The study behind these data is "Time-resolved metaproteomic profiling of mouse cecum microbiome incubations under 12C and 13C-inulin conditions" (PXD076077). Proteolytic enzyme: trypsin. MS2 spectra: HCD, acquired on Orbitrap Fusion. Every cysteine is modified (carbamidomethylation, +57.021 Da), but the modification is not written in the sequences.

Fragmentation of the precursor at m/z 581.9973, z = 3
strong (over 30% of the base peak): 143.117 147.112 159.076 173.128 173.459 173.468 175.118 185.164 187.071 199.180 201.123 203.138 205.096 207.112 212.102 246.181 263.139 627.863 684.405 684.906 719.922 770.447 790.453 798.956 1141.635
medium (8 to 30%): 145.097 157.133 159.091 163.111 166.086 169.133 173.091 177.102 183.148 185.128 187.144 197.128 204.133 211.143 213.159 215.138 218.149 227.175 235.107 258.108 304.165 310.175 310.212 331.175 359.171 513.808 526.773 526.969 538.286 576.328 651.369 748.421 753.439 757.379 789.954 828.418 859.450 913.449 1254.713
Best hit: FGTALLDIDRPWIVK [almost certain]
Formula: C83H130N20O21
Theoretical neutral mass: 1742.9719 Da
Backbone bonds with an ion: 9 of 14
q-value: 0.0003
Stretches of unproven order: I8-I13
Fragment matches: y1 at 147.112; y2 at 246.181; y8^2 at 513.808; y9 at 1141.635; y10 at 1254.713; y10^2 at 627.863; y11^2 at 684.405; y12^2 at 719.922; y13^2 at 770.447; y14^2 at 798.956; b2 at 205.096; y14-H2O^2 at 789.954; b4-H2O at 359.171; a2 at 177.102; immonium W at 159.091; y11^2 M+1 at 684.906